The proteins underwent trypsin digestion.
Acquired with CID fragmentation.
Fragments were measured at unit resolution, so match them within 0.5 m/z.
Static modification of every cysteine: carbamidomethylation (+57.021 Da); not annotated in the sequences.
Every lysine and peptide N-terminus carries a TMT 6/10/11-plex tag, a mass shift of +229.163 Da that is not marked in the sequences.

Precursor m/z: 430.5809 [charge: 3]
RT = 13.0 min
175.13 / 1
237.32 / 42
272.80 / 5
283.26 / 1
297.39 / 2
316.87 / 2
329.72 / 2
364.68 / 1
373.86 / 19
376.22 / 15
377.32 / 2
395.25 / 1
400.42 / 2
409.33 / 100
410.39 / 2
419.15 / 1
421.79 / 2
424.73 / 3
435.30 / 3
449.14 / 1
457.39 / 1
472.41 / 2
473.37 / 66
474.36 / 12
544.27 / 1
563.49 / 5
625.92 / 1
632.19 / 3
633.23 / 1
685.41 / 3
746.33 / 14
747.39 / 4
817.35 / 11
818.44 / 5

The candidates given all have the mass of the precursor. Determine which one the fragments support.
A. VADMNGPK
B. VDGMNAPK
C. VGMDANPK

Option B. Matched b and y ions stand at 6 for A, 10 for B and 6 for C.

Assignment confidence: almost certain
Interpreted peaks: y1 at 376.22 | y2 at 473.37 | y2++ at 237.32 | y3++ at 272.80 | y4++ at 329.72 | b4 at 632.19 | b4++ at 316.87 | b5 at 746.33 | b5++ at 373.86 | b6 at 817.35 | b6++ at 409.33 | parent-H2O+++ at 424.73 | y1 13C at 377.32 | y2 13C at 474.36 | b4 13C at 633.23 | b5 13C at 747.39 | b6 13C at 818.44